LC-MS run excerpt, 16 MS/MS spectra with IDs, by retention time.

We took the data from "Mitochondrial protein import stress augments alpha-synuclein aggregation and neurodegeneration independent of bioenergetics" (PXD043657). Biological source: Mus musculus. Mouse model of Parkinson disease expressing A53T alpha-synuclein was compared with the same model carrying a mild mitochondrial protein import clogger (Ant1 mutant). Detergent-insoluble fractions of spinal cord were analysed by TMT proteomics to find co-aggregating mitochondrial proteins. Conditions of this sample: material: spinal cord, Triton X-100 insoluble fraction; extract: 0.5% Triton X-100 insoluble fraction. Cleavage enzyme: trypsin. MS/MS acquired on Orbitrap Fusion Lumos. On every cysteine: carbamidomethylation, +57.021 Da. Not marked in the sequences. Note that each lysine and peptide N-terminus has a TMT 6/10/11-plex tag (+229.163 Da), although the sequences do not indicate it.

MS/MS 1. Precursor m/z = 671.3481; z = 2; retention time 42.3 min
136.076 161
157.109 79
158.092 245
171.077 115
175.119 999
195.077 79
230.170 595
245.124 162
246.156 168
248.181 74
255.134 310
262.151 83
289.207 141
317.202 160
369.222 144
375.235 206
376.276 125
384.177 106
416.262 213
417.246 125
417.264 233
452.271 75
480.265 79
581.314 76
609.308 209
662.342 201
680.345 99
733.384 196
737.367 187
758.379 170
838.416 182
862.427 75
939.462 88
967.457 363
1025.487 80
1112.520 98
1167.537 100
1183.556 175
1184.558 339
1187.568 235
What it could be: {"SYEAGTEISR": 0.99}
Share of listed intensity explained: 63%
Species: Mus musculus
Peak annotations: 136.076 = imm Y; 157.109 = y1-H2O; 158.092 = y1-NH3; 175.119 = y1; 230.170 = whole tag; 245.124 = y2-NH3; 262.151 = y2; 289.207 = a1; 317.202 = b1; 375.235 = y3; 452.271 = a2; 480.265 = b2; 581.314 = a3; 609.308 = b3; 662.342 = y6; 680.345 = b4; 733.384 = y7; 737.367 = b5; 838.416 = b6; 862.427 = y8; 939.462 = a7; 967.457 = b7; 1025.487 = y9

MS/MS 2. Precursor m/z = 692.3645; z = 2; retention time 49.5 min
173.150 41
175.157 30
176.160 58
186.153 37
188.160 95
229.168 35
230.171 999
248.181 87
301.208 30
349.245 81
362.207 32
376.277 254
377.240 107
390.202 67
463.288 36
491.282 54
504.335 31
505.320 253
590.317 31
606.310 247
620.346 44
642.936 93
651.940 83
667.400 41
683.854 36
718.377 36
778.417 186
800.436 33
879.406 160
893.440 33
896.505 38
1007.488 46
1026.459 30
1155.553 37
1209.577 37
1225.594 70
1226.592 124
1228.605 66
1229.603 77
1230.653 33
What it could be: {"FNDGTDEK": 0.99}
Share of listed intensity explained: 65%
Species: Mus musculus
Peak annotations: 230.171 = whole tag; 349.245 = a1; 376.277 = y1; 377.240 = b1; 463.288 = a2; 491.282 = b2; 505.320 = y2; 606.310 = b3; 620.346 = y3; 683.854 = prec-NH3^2+; 778.417 = y5; 879.406 = b6; 893.440 = y6; 1007.488 = y7

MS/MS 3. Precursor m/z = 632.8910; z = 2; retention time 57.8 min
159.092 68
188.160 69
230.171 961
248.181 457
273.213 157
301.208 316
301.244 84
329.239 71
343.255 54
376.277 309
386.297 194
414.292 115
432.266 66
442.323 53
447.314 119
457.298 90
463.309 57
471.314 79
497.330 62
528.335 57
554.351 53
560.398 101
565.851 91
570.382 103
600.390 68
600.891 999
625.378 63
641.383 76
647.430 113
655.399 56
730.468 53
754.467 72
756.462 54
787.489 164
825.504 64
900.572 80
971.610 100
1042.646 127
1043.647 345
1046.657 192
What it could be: {"AIGM[+15.9949]SLAK": 0.99}
Share of listed intensity explained: 63%
Species: Mus musculus
Peak annotations: 230.171 = whole tag; 273.213 = a1; 301.208 = b1; 376.277 = y1; 386.297 = a2; 414.292 = b2; 447.314 = y2; 471.314 = b3; 554.351 = b4-CH4SO; 560.398 = y3; 600.891 = prec-CH4SO^2+; 641.383 = b5-CH4SO; 647.430 = y4; 730.468 = y5-CH4SO; 754.467 = b6-CH4SO; 787.489 = y6-CH4SO; 825.504 = b7-CH4SO; 900.572 = y7-CH4SO

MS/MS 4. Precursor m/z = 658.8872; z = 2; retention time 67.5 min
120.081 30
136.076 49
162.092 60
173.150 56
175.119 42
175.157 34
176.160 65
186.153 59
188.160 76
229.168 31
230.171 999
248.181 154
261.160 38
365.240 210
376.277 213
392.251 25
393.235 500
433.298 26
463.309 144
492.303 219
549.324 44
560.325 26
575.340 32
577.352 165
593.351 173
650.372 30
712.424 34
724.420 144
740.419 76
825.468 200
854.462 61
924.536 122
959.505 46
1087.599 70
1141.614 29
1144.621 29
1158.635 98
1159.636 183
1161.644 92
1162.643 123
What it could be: {"YVTFNSK": 0.99}
Share of listed intensity explained: 71%
Species: Mus musculus
Peak annotations: 120.081 = imm F; 136.076 = imm Y; 230.171 = whole tag; 365.240 = a1; 376.277 = y1; 393.235 = b1; 463.309 = y2; 492.303 = b2; 560.325 = y3-NH3; 575.340 = b3-H2O; 577.352 = y3; 593.351 = b3; 650.372 = prec-NH3^2+; 712.424 = a4; 724.420 = y4; 740.419 = b4; 825.468 = y5; 854.462 = b5; 924.536 = y6

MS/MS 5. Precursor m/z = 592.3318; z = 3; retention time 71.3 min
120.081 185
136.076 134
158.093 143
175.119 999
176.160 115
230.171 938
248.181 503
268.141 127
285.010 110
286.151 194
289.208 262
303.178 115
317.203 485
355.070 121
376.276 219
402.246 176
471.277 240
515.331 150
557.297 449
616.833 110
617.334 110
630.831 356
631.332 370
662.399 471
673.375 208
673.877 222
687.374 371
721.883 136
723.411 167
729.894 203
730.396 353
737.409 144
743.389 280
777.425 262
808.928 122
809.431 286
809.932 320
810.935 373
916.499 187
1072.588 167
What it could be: {"SPGSQGVRDFIVQR": 0.99}
Share of listed intensity explained: 68%
Species: Mus musculus
Peak annotations: 120.081 = imm F; 158.093 = y1-NH3; 175.119 = y1; 230.171 = whole tag; 286.151 = y2-NH3; 289.208 = a1; 303.178 = y2; 317.203 = b1; 402.246 = y3; 471.277 = b3; 515.331 = y4; 557.297 = b9^2+; 630.831 = b10^2+; 631.332 = b10^2+ isotope; 662.399 = y5; 687.374 = b11^2+; 729.894 = y13^2+; 730.396 = y13^2+ isotope; 743.389 = b6; 777.425 = y6; 916.499 = y7-NH3; 1072.588 = y9-NH3

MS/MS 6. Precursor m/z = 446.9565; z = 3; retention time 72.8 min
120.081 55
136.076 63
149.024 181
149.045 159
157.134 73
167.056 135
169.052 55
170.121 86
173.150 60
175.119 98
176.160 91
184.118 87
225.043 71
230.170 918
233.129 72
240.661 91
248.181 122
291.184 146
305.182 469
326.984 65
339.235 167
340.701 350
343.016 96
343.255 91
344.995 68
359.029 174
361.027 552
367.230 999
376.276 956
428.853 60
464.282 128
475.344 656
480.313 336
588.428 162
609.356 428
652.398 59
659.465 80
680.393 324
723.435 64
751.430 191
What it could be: {"HLEAALVK": 0.99}
Share of listed intensity explained: 70%
Species: Mus musculus
Peak annotations: 184.118 = b1^2+; 230.170 = whole tag; 240.661 = b2^2+; 305.182 = b3^2+; 339.235 = a1; 340.701 = b4^2+; 367.230 = b1; 376.276 = y1; 475.344 = y2; 480.313 = b2; 588.428 = y3; 609.356 = b3; 652.398 = a4; 659.465 = y4; 680.393 = b4; 723.435 = a5; 751.430 = b5

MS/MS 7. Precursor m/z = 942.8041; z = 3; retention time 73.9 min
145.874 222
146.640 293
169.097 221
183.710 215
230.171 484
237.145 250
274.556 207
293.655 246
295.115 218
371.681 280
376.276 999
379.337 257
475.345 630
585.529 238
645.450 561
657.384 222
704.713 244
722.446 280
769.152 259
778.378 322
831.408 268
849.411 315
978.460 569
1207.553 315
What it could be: {"GDTTSSAETQPASSSSAEEEGIVK": 0.90}
Share of listed intensity explained: 58%
Species: Mus musculus
Peak annotations: 169.097 = int. PA; 230.171 = whole tag; 376.276 = y1; 475.345 = y2; 645.450 = y4; 778.378 = b6; 831.408 = b7-H2O; 849.411 = b7; 978.460 = b8; 1207.553 = b10

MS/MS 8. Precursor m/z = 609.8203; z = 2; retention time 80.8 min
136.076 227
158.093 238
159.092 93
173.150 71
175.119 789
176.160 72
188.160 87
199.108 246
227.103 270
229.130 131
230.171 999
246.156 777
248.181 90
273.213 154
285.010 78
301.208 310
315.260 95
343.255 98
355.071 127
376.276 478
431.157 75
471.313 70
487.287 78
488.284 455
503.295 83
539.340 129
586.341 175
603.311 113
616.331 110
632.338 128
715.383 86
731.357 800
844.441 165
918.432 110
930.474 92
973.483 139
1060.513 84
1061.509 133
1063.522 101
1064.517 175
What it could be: {"AWEDLEAR": 0.99}
Share of listed intensity explained: 63%
Species: Mus musculus
Peak annotations: 158.093 = y1-NH3; 159.092 = imm W; 175.119 = y1; 229.130 = y2-NH3; 230.171 = whole tag; 246.156 = y2; 273.213 = a1; 301.208 = b1; 431.157 = int. WED; 487.287 = b2; 488.284 = y4; 603.311 = y5; 616.331 = b3; 731.357 = b4; 844.441 = b5; 918.432 = y7; 973.483 = b6
Likely co-fragmented peptide: LQDETNLR (2+), giving 471.313 = b2; 503.295 = y4; 586.341 = b3; 632.338 = y5; 715.383 = b4; 930.474 = b6

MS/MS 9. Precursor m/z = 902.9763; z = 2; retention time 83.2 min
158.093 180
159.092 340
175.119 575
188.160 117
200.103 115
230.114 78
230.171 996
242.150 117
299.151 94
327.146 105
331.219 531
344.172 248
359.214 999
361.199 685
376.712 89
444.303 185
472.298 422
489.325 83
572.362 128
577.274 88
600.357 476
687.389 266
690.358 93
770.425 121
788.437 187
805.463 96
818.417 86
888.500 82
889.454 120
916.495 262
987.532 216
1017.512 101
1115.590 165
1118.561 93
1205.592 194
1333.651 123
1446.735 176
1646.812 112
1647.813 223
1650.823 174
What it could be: {"ELQSTQAQLSEWR": 0.99}
Share of listed intensity explained: 89%
Species: Mus musculus
Peak annotations: 158.093 = y1-NH3; 159.092 = imm W; 175.119 = y1; 200.103 = int. QA; 230.114 = int. TQ; 230.171 = whole tag; 242.150 = int. LQ; 331.219 = a1; 344.172 = y2-NH3; 359.214 = b1; 361.199 = y2; 444.303 = a2; 472.298 = b2; 572.362 = a3; 577.274 = y4; 600.357 = b3; 687.389 = b4; 690.358 = y5; 770.425 = b5-H2O; 788.437 = b5; 818.417 = y6; 888.500 = a6; 889.454 = y7; 916.495 = b6; 987.532 = b7; 1017.512 = y8; 1115.590 = b8; 1118.561 = y9; 1205.592 = y10; 1333.651 = y11; 1446.735 = y12

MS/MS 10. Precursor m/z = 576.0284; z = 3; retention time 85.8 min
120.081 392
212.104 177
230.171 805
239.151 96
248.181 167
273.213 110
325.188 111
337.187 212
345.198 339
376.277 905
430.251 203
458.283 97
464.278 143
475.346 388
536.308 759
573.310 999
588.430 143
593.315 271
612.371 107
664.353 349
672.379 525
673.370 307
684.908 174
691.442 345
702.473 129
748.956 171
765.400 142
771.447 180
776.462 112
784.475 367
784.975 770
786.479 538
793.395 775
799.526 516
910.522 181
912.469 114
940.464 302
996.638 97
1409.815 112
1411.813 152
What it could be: {"DIDVVRPNIVK": 0.99}
Share of listed intensity explained: 45%
Species: Mus musculus
Peak annotations: 230.171 = whole tag; 325.188 = int. PNI; 345.198 = b1; 376.277 = y1; 458.283 = b2; 464.278 = b6^2+; 475.346 = y2; 573.310 = b3; 588.430 = y3; 672.379 = b4; 691.442 = y10^2+; 702.473 = y4; 771.447 = b5; 799.526 = y5; 910.522 = b6-NH3

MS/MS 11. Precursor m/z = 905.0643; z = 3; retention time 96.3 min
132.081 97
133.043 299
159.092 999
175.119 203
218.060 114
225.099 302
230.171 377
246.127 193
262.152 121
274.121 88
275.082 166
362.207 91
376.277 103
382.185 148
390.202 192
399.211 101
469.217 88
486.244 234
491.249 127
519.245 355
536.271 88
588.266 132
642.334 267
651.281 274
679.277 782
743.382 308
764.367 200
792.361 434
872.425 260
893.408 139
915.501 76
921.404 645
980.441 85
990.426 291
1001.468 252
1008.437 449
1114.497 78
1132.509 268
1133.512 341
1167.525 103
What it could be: {"CECIESWGGCIMEETGVSHSR": 0.99}
Share of listed intensity explained: 94%
Species: Mus musculus
Peak annotations: 133.043 = imm C(cam); 159.092 = imm W; 175.119 = y1; 218.060 = int. GC; 225.099 = int. SH; 230.171 = whole tag; 246.127 = int. CI-CO; 262.152 = y2; 274.121 = int. CI; 275.082 = int. GGC; 362.207 = a1; 382.185 = y3-NH3; 390.202 = b1; 399.211 = y3; 469.217 = y4-NH3; 486.244 = y4; 491.249 = a2; 519.245 = b2; 642.334 = y6; 651.281 = a3; 679.277 = b3; 743.382 = y7; 764.367 = a4; 792.361 = b4; 872.425 = y8; 893.408 = a5; 921.404 = b5; 980.441 = a6; 990.426 = b6-H2O; 1001.468 = y9; 1008.437 = b6; 1114.497 = y10-H2O; 1132.509 = y10; 1133.512 = y10 isotope

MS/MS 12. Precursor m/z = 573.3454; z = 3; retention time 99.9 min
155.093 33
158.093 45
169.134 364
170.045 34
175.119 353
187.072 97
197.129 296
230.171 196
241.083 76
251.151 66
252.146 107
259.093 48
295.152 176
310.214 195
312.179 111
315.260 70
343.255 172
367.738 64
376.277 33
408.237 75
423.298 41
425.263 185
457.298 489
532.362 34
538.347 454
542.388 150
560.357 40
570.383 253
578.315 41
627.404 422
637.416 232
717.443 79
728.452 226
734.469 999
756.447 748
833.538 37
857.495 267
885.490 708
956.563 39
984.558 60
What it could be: {"LNLGEEVPVIIHR": 0.99}
Share of listed intensity explained: 97%
Species: Mus musculus
Peak annotations: 158.093 = y1-NH3; 169.134 = int. VP-CO; 175.119 = y1; 187.072 = int. GE; 197.129 = int. VP; 230.171 = whole tag; 241.083 = int. EE-H2O; 251.151 = int. IH; 259.093 = int. EE; 295.152 = y2-NH3; 310.214 = int. PVI; 312.179 = y2; 315.260 = a1; 343.255 = b1; 367.738 = y6^2+; 408.237 = y3-NH3; 423.298 = int. PVII; 425.263 = y3; 457.298 = b2; 538.347 = y4; 542.388 = a3; 560.357 = int. PVIIH; 570.383 = b3; 627.404 = b4; 637.416 = y5; 717.443 = y6-NH3; 728.452 = a5; 734.469 = y6; 756.447 = b5; 833.538 = y7; 857.495 = a6; 885.490 = b6; 956.563 = a7; 984.558 = b7

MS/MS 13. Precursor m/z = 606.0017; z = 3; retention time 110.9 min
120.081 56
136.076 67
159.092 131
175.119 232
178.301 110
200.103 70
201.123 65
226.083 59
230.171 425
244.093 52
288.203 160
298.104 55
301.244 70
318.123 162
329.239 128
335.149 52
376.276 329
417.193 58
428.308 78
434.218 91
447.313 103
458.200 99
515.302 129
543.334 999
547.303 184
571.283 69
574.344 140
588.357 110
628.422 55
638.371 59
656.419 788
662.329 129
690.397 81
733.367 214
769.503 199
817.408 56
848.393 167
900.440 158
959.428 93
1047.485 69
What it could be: {"VVDLLAQDADIVCR": 0.99}
Share of listed intensity explained: 68%
Species: Mus musculus
Peak annotations: 175.119 = y1; 200.103 = int. AQ; 230.171 = whole tag; 244.093 = int. QD; 301.244 = a1; 318.123 = y2-NH3; 329.239 = b1; 335.149 = y2; 417.193 = y3-NH3; 428.308 = b2; 434.218 = y3; 543.334 = b3; 547.303 = y4; 628.422 = a4; 656.419 = b4; 662.329 = y5; 733.367 = y6; 769.503 = b5; 848.393 = y7; 959.428 = y8-NH3; 1047.485 = y9

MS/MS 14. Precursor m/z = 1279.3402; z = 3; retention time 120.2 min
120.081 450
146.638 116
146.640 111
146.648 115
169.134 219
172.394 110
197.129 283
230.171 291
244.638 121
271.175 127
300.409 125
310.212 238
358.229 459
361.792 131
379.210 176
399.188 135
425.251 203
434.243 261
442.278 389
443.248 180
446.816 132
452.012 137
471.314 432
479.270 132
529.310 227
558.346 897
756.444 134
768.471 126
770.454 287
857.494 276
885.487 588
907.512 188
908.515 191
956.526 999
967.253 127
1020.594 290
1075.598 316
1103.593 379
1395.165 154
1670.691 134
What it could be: {"QLSPTEAFPVLVGDM[+15.9949]DNSGSLNAQVIHQLSPGLR": 0.90}
Share of listed intensity explained: 79%
Species: Mus musculus
Peak annotations: 120.081 = imm F; 169.134 = int. PV-CO; 197.129 = int. PV; 230.171 = whole tag; 271.175 = y2-NH3; 310.212 = int. PVL; 358.229 = b1; 379.210 = int. IHQ; 399.188 = int. PTEA; 425.251 = y4-NH3; 442.278 = y4; 471.314 = b2; 529.310 = y5; 558.346 = b3; 756.444 = b5; 770.454 = y7; 857.494 = a6; 885.487 = b6; 907.512 = y8; 908.515 = y8 isotope; 956.526 = b7; 1020.594 = y9; 1075.598 = a8; 1103.593 = b8

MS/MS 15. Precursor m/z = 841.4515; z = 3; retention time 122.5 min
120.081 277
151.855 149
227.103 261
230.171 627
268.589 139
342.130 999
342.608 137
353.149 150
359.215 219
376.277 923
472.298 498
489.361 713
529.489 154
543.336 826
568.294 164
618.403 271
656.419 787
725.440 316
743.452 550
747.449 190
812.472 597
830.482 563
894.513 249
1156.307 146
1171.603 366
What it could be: {"ELALSSPEDLTQDFEELK": 0.99}
Share of listed intensity explained: 90%
Species: Mus musculus
Peak annotations: 120.081 = imm F; 227.103 = int. PE; 230.171 = whole tag; 342.130 = int. PED; 359.215 = b1; 376.277 = y1; 472.298 = b2; 489.361 = y2; 543.336 = b3; 618.403 = y3; 656.419 = b4; 725.440 = b5-H2O; 743.452 = b5; 747.449 = y4; 812.472 = b6-H2O; 830.482 = b6; 894.513 = y5; 1171.603 = b9

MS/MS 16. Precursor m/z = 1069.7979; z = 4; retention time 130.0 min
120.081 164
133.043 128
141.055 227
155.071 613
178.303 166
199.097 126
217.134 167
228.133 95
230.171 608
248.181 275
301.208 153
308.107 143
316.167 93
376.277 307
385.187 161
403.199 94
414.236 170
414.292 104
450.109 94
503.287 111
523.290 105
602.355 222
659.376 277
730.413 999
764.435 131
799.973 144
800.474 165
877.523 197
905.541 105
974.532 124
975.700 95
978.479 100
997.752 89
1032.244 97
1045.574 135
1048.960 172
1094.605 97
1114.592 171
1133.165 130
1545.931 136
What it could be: {"CLVGAPFASLVATGLCFFGVALFCGCGHEALTGTEK": 0.90}
Share of listed intensity explained: 50%
Species: Mus musculus
Peak annotations: 120.081 = imm F; 133.043 = imm C(cam); 228.133 = int. VGA; 230.171 = whole tag; 316.167 = int. APF; 376.277 = y1; 403.199 = int. PFAS; 503.287 = b2; 602.355 = b3; 659.376 = b4; 730.413 = b5; 764.435 = y5; 877.523 = y6; 974.532 = b7; 1045.574 = b8; 1114.592 = b9-H2O